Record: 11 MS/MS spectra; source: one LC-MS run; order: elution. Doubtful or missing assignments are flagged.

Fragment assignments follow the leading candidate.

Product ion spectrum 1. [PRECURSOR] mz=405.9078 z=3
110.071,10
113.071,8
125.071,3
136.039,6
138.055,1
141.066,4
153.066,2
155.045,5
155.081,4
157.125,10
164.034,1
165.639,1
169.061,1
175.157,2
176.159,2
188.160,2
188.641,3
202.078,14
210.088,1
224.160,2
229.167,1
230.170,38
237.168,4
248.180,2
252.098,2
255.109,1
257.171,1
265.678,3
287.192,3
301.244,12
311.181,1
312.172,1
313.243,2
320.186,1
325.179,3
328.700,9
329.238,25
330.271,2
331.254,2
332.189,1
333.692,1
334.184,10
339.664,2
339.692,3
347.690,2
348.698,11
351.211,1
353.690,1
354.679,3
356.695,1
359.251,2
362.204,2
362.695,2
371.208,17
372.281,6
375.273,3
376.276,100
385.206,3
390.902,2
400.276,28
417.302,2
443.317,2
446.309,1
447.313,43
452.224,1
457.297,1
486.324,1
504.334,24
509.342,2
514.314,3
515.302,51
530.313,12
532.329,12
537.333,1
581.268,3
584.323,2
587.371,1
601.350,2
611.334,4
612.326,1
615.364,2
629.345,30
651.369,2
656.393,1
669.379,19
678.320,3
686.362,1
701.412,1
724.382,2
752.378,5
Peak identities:
376.276 y1
188.641 y1^2+
447.313 y2
224.160 y2^2+
504.334 y3
587.371 y4
701.412 y5
351.211 y5^2+
329.238 b1
400.276 b2
515.302 b3
629.345 b4
359.251 y1-NH3
486.324 y3-H2O
611.334 b4-H2O
752.378 b6-NH3
301.244 a1
372.281 a2
601.350 a4
113.071 int. T(-h2o)G-CO
141.066 int. T(-h2o)G
255.109 int. NT(-h2o)G
230.170 whole tag
Candidate: (tmt)-VADNT(-h2o)GAK(tmt)
Estimated probability: 90%
Measured neutral mass: 1214.702 Da | Order not shown by the fragments: none

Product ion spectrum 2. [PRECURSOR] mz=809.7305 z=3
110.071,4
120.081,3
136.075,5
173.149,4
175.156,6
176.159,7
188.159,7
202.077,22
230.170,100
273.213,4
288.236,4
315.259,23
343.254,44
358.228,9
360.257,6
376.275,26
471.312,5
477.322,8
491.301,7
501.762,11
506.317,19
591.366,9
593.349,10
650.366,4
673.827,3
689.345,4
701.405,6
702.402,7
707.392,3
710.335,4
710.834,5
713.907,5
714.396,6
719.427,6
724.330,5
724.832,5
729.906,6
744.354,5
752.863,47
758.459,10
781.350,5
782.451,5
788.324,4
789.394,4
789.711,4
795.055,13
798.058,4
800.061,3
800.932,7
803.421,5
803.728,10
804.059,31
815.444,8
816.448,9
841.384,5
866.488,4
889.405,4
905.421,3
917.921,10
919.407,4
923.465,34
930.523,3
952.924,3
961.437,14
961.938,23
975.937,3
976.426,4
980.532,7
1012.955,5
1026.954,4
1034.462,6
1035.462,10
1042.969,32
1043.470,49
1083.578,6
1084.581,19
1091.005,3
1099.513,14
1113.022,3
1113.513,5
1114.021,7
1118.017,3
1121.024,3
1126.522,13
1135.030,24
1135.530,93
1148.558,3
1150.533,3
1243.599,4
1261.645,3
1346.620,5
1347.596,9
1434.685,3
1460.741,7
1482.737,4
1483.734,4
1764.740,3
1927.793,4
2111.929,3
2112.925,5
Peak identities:
376.275 y1
477.322 y2
591.366 y3
719.427 y4
866.488 y5
980.532 y6
673.827 y10^2+
752.863 y12^2+
889.405 y15^2+
917.921 y16^2+
961.437 y17^2+
1042.969 y18^2+
343.254 b1
506.317 b2
593.349 b3
650.366 b4
707.392 b5
923.465 b7
702.402 y4-NH3
744.354 y12-NH3^2+
952.924 y17-NH3^2+
1034.462 y18-NH3^2+
315.259 a1
803.728 precursor-H2O^3+
804.059 precursor-NH3^3+
120.081 imm. F
136.075 imm. Y
230.170 whole tag
961.938 y17^2+ 13C
1043.470 y18^2+ 13C
Candidate: (tmt)-LYSGGTDASGGTENFQNTK(tmt) and a sodium ion in place of a proton (+21.982 Da), position not fixed by the fragments
Estimated probability: 90%
Measured neutral mass: 2426.170 Da

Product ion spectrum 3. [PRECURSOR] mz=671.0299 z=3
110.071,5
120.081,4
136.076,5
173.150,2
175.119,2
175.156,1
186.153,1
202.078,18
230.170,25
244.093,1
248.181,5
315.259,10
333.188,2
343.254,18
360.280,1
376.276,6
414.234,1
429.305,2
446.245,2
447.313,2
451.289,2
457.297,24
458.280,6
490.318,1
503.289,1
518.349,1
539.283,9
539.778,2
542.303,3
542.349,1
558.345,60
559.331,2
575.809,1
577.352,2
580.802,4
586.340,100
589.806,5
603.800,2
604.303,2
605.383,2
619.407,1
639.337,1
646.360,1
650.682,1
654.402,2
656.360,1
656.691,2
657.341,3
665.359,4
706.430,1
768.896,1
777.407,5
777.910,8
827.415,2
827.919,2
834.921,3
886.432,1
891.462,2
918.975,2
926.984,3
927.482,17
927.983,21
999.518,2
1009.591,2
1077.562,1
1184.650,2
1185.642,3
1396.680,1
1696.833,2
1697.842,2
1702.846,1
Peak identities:
376.276 y1
447.313 y2
518.349 y3
605.383 y4
706.430 y5
777.407 y12^2+
834.921 y13^2+
343.254 b1
458.280 b2
429.305 y2-H2O
768.896 y12-NH3^2+
315.259 a1
665.359 precursor-NH3^3+
230.170 whole tag
777.910 y12^2+ 13C
Candidate: (tmt)-IDNLNEQQVTSAAK(tmt) and a sodium ion in place of a proton (+21.982 Da), position not fixed by the fragments
Estimated probability: 40%
Measured neutral mass: 2010.068 Da

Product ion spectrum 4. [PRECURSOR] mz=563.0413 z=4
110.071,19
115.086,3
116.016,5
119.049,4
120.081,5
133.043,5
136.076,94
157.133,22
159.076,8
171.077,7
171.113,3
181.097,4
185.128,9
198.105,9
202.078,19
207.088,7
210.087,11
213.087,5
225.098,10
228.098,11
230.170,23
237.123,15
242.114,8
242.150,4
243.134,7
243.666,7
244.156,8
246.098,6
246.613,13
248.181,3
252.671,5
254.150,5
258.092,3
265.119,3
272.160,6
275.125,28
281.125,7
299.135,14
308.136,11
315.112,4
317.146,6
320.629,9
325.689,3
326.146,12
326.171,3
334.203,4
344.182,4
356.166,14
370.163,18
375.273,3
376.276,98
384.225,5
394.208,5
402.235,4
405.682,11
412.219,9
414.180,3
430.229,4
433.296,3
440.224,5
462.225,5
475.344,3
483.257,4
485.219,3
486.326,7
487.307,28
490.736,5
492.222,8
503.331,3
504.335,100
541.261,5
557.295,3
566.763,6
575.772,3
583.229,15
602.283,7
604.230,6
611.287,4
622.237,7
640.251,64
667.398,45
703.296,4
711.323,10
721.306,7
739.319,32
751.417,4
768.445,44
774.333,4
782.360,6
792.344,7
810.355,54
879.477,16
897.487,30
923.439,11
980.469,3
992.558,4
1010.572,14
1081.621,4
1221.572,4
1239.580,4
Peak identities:
376.276 y1
504.335 y2
252.671 y2^2+
667.398 y3
334.203 y3^2+
768.445 y4
897.487 y5
1010.572 y6
225.098 b2
326.146 b3
583.229 b5
640.251 b6
320.629 b6^2+
739.319 b7
370.163 b7^2+
810.355 b8
405.682 b8^2+
923.439 b9
462.225 b9^2+
980.469 b10
490.736 b10^2+
541.261 b11^2+
1239.580 b13
486.326 y2-H2O
487.307 y2-NH3
244.156 y2-NH3^2+
325.689 y3-NH3^2+
751.417 y4-NH3
879.477 y5-H2O
992.558 y6-H2O
207.088 b2-H2O
308.136 b3-H2O
622.237 b6-H2O
721.306 b7-H2O
792.344 b8-H2O
575.772 b12-H2O^2+
1221.572 b13-H2O
611.287 b13-H2O^2+
711.323 a7
782.360 a8
157.133 int. AI-CO
159.076 int. GT
171.113 int. VA
185.128 int. AI
237.123 int. TY-CO
242.150 int. AIG
243.134 int. LE
254.150 int. IGT-H2O
258.092 int. PC(cam)
265.119 int. TY
272.160 int. IGT
315.112 int. PC(cam)G
317.146 int. GTSA
326.171 int. LET-H2O
344.182 int. LET
414.180 int. PC(cam)GV
485.219 int. PC(cam)GVA
110.071 imm. H
133.043 imm. C(cam)
136.076 imm. Y
230.170 whole tag
Candidate: HSTPC(cam)GVAIGTSALETYQK(tmt)
Estimated probability: 99%
Measured neutral mass: 2248.136 Da | Order not shown by the fragments: H1-S2, P4-C5, S12-A13

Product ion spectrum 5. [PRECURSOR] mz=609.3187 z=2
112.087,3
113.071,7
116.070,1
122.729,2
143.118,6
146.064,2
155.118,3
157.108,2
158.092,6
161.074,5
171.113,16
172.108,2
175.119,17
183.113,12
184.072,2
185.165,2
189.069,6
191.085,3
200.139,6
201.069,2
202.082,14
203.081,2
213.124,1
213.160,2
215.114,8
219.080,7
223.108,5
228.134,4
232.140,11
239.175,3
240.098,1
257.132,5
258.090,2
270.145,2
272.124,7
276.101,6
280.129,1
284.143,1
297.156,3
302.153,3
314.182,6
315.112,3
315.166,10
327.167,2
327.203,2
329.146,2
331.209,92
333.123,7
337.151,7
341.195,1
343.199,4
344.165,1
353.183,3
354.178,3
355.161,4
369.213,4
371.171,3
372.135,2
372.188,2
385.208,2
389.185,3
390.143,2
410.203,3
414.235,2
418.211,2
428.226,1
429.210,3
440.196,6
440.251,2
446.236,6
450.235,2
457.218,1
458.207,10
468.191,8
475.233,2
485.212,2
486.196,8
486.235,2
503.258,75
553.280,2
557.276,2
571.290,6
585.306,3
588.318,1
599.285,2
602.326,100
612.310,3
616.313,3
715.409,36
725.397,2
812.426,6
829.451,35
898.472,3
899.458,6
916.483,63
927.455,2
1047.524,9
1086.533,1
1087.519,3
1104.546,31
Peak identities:
175.119 y1
232.140 y2
331.209 y3
446.236 y4
503.258 y5
602.326 y6
715.409 y7
829.451 y8
916.483 y9
1047.524 y10
1104.546 y11
171.113 b2
302.153 b3
389.185 b4
616.313 b6
157.108 y1-H2O
158.092 y1-NH3
215.114 y2-NH3
314.182 y3-NH3
428.226 y4-H2O
429.210 y4-NH3
486.235 y5-NH3
812.426 y8-NH3
898.472 y9-H2O
899.458 y9-NH3
450.235 y9-NH3^2+
1086.533 y11-H2O
1087.519 y11-NH3
284.143 b3-H2O
371.171 b4-H2O
599.285 b6-NH3
143.118 a2
588.318 a6
161.074 int. GM-CO
184.072 int. SN-H2O
185.165 int. LV-CO
189.069 int. GM
191.085 int. MS-CO
200.139 int. NL-CO
201.069 int. MS-H2O
202.082 int. SN
213.160 int. LV
219.080 int. MS
228.134 int. NL
258.090 int. GMS-H2O
272.124 int. VGD
276.101 int. GMS
297.156 int. SNL-H2O
315.112 int. MSN-H2O
315.166 int. SNL
327.203 int. NLV
329.146 int. GDVG
333.123 int. MSN
385.208 int. LVGD
390.143 int. GMSN
414.235 int. SNLV
112.087 imm. R-NH3
Candidate: LGMSNLVGDVGR
Estimated probability: 99%
Measured neutral mass: 1216.623 Da | Order not shown by the fragments: none

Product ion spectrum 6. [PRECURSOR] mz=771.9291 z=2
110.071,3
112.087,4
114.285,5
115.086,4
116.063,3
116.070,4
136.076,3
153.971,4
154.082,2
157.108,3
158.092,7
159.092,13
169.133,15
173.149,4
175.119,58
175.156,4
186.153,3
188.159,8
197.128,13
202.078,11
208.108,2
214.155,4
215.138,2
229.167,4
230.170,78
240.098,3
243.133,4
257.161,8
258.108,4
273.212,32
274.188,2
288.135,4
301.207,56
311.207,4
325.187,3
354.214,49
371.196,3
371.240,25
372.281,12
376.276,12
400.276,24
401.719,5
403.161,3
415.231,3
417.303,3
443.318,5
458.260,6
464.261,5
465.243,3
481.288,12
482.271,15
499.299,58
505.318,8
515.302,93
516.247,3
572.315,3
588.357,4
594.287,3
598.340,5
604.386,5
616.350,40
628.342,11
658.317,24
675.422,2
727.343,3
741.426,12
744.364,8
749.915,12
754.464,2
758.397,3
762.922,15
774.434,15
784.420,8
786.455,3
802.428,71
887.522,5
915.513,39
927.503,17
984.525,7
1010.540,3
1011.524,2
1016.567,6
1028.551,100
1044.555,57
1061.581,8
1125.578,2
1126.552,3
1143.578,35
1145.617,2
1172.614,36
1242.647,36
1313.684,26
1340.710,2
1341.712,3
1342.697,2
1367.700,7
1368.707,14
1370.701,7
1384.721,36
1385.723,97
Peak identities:
175.119 y1
274.188 y2
371.240 y3
499.299 y4
628.342 y5
741.426 y6
927.503 y7
464.261 y7^2+
1028.551 y8
1143.578 y9
1242.647 y10
301.207 b1
400.276 b2
515.302 b3
616.350 b4
802.428 b5
915.513 b6
1044.555 b7
1172.614 b8
157.108 y1-H2O
158.092 y1-NH3
257.161 y2-NH3
354.214 y3-NH3
481.288 y4-H2O
482.271 y4-NH3
1010.540 y8-H2O
1011.524 y8-NH3
1125.578 y9-H2O
1126.552 y9-NH3
598.340 b4-H2O
784.420 b5-H2O
273.212 a1
372.281 a2
588.357 a4
774.434 a5
887.522 a6
1016.567 a7
762.922 precursor-H2O^2+
169.133 int. PV-CO
197.128 int. PV
215.138 int. IE-CO
240.098 int. EQ-H2O
243.133 int. IE
258.108 int. EQ
288.135 int. TW
325.187 int. QPV
403.161 int. DTW
516.247 int. DTWI
112.087 imm. R-NH3
159.092 imm. W
230.170 whole tag
Candidate: (tmt)-AVDTWIEQPVR
Estimated probability: 99%
Measured neutral mass: 1541.844 Da | Peptide ends: one end was not made by the enzyme | Order not shown by the fragments: none

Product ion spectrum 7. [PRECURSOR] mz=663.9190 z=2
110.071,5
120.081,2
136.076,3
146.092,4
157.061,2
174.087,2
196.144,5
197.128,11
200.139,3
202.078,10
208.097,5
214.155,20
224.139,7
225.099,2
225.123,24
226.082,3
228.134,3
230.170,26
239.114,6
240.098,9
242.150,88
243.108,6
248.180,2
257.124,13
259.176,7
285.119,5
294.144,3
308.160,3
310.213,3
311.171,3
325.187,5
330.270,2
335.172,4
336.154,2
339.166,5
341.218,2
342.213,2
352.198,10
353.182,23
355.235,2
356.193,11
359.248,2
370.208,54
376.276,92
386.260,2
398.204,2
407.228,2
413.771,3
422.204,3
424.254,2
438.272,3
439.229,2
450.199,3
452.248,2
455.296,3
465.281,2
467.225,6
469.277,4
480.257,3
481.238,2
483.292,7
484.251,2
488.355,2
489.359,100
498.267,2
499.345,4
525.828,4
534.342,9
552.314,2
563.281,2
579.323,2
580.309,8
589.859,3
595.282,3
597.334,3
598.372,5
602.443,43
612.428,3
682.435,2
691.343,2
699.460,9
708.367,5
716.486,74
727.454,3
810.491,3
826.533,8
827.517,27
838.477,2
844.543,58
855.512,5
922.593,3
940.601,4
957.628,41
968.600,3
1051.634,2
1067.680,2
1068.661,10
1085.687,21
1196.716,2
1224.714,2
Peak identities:
376.276 y1
489.359 y2
602.443 y3
716.486 y4
844.543 y5
957.628 y6
1085.687 y7
242.150 b2
370.208 b3
483.292 b4
838.477 b7
359.248 y1-NH3
699.460 y4-NH3
827.517 y5-NH3
940.601 y6-NH3
1068.661 y7-NH3
1196.716 y8-NH3
224.139 b2-H2O
225.123 b2-NH3
352.198 b3-H2O
353.182 b3-NH3
465.281 b4-H2O
708.367 b6-NH3
214.155 a2
342.213 a3
455.296 a4
200.139 int. NL-CO
228.134 int. NL
243.108 int. QN
257.124 int. QQ
341.218 int. NLL
356.193 int. LQN
469.277 int. LQNL
484.251 int. QLQN
498.267 int. QQLQ
230.170 whole tag
Candidate: LQQLQNLLK(tmt)
Estimated probability: 99%
Measured neutral mass: 1325.823 Da | Order not shown by the fragments: L1-Q2

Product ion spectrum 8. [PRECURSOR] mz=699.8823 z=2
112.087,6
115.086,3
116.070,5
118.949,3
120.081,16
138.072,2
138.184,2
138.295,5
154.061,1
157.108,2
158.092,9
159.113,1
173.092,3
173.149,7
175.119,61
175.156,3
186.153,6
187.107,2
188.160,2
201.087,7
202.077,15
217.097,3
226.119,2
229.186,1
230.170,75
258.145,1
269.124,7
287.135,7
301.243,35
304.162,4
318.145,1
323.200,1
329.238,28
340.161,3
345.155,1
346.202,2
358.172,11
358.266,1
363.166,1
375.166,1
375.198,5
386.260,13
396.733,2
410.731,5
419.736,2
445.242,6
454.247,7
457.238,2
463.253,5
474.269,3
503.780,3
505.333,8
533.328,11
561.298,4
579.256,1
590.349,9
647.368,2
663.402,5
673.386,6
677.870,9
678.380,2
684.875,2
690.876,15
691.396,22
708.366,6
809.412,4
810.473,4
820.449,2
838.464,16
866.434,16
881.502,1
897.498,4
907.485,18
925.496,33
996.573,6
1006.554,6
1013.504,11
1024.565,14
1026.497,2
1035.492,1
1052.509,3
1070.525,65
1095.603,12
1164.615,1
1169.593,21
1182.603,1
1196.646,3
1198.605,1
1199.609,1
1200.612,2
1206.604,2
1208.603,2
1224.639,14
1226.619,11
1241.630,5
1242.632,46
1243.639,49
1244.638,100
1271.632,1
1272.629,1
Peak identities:
175.119 y1
304.162 y2
375.198 y3
474.269 y4
561.298 y5
708.366 y6
809.412 y7
866.434 y8
1013.504 y9
1070.525 y10
329.238 b1
386.260 b2
533.328 b3
590.349 b4
691.396 b5
838.464 b6
925.496 b7
1024.565 b8
1095.603 b9
1224.639 b10
157.108 y1-H2O
158.092 y1-NH3
287.135 y2-NH3
358.172 y3-NH3
457.238 y4-NH3
1052.509 y10-H2O
673.386 b5-H2O
820.449 b6-H2O
907.485 b7-H2O
1006.554 b8-H2O
301.243 a1
358.266 a2
505.333 a3
663.402 a5
810.473 a6
897.498 a7
996.573 a8
1196.646 a10
690.876 precursor-H2O^2+
159.113 int. SV-CO
173.092 int. AE-CO
187.107 int. SV
201.087 int. AE
258.145 int. SVA
363.166 int. GFGT
112.087 imm. R-NH3
120.081 imm. F
230.170 whole tag
Candidate: (tmt)-VGFGTFSVAER
Estimated probability: 99%
Measured neutral mass: 1397.750 Da | Peptide ends: one end was not made by the enzyme | Order not shown by the fragments: none

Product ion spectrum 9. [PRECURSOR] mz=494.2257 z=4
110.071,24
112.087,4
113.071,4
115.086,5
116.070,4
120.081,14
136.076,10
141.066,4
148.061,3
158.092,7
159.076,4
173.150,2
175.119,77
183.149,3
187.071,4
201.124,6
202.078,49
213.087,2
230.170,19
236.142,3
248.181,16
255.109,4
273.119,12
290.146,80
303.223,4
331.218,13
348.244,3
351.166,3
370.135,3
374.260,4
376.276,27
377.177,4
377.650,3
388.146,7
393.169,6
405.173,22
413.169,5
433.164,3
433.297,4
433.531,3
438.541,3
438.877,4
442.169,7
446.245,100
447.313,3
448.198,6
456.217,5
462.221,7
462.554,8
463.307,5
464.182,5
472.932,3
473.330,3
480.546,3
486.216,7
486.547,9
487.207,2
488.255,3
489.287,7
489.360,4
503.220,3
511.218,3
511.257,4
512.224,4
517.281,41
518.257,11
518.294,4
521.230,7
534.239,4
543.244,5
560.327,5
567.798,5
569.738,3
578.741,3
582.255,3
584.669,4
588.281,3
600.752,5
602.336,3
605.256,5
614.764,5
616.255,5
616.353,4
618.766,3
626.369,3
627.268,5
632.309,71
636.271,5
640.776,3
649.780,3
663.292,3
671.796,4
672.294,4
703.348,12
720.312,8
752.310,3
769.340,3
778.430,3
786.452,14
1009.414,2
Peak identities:
175.119 y1
290.146 y2
405.173 y3
518.257 y4
720.312 y6
600.752 y10^2+
636.271 y11^2+
671.796 y12^2+
331.218 b1
446.245 b2
517.281 b3
632.309 b4
703.348 b5
158.092 y1-NH3
273.119 y2-NH3
388.146 y3-NH3
616.255 y5-NH3
627.268 y11-H2O^2+
303.223 a1
489.287 a3
159.076 int. DA-CO
187.071 int. DA
112.087 imm. R-NH3
230.170 whole tag
672.294 y12^2+ 13C
Candidate: (tmt)-TDADAADLLTSDIDDR + a calcium ion in place of two protons (+37.947 Da) (site open)
Estimated probability: 90%
Measured neutral mass: 1972.874 Da

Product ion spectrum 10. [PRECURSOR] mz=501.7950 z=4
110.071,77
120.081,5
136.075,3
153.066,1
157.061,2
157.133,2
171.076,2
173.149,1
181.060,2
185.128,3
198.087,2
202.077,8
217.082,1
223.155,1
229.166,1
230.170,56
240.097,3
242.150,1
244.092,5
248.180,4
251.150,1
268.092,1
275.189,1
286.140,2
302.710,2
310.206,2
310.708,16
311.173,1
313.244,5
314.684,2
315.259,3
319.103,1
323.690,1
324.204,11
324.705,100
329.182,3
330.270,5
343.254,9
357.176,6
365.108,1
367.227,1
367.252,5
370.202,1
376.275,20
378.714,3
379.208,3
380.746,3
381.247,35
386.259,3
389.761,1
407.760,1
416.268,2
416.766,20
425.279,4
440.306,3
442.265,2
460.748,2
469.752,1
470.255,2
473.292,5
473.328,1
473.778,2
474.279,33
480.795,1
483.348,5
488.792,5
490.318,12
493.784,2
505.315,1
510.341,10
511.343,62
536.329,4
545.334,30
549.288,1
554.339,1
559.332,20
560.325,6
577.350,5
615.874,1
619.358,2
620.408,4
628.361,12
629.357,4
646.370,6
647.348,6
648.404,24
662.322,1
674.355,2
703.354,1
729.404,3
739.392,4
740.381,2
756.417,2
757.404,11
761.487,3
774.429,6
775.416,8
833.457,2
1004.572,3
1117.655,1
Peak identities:
376.275 y1
490.318 y2
577.350 y3
646.370 y4
323.690 y4^2+
774.429 y5
343.254 b1
440.306 b2
511.343 b3
648.404 b4
324.705 b4^2+
761.487 b5
381.247 b5^2+
416.766 b6^2+
474.279 b7^2+
1004.572 b8
1117.655 b9
559.332 b9^2+
615.874 b10^2+
473.292 y2-NH3
560.325 y3-NH3
628.361 y4-H2O
314.684 y4-H2O^2+
756.417 y5-H2O
757.404 y5-NH3
378.714 y5-H2O^2+
379.208 y5-NH3^2+
407.760 b6-H2O^2+
493.784 b8-H2O^2+
315.259 a1
483.348 a3
620.408 a4
157.061 int. S(-h2o)S
157.133 int. LA-CO
185.128 int. LA
198.087 int. QS(-h2o)
223.155 int. HL-CO
242.150 int. IQ
244.092 int. ADG
251.150 int. HL
286.140 int. DGL
311.173 int. IQS(-h2o)
357.176 int. LADG
110.071 imm. H
230.170 whole tag
Candidate: (tmt)-LPAHLADGLIQS(-h2o)SNK(tmt)
Estimated probability: 90%
Measured neutral mass: 2003.151 Da | Order not shown by the fragments: none

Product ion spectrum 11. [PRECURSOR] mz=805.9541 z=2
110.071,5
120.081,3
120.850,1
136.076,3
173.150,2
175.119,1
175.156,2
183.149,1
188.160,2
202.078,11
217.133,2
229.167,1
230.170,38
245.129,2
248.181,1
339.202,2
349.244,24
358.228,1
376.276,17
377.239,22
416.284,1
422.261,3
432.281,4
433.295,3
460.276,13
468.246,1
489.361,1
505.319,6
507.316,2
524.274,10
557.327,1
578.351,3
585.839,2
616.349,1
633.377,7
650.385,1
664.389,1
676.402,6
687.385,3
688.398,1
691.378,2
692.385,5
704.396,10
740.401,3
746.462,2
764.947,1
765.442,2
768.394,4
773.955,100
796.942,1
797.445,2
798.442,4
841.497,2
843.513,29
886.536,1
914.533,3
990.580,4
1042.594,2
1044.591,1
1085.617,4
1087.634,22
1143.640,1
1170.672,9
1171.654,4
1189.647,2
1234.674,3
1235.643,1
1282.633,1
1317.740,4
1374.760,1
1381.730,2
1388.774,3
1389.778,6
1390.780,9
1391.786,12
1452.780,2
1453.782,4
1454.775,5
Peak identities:
376.276 y1
505.319 y2
633.377 y3
746.462 y4
843.513 y5
422.261 y5^2+
990.580 y6
1087.634 y7
1234.674 y8
377.239 b1
524.274 b2
768.394 b4
1235.643 b8
616.349 y3-NH3
1170.672 y8-CH4SO
460.276 b2-CH4SO
557.327 b3-CH4SO
704.396 b4-CH4SO
914.533 b6-CH4SO
1042.594 b7-CH4SO
349.244 a1
740.401 a4
773.955 precursor-CH4SO^2+
796.942 precursor-H2O^2+
797.445 precursor-NH3^2+
339.202 int. PLQ
468.246 int. PLQE
120.081 imm. F
230.170 whole tag
Candidate: (tmt)-FM(ox)PFPLQEK(tmt)
Estimated probability: 99%
Measured neutral mass: 1609.894 Da | Peptide ends: one end was not made by the enzyme | Order not shown by the fragments: none

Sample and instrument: The sample comes from Chryseobacterium sp. P567. Sample details: strain: WX1; material: cells; time: 24 h; medium: doxycycline degradation medium. The proteins underwent trypsin digestion. Instrument used: Orbitrap Exploris 480. Fragmentation used: HCD.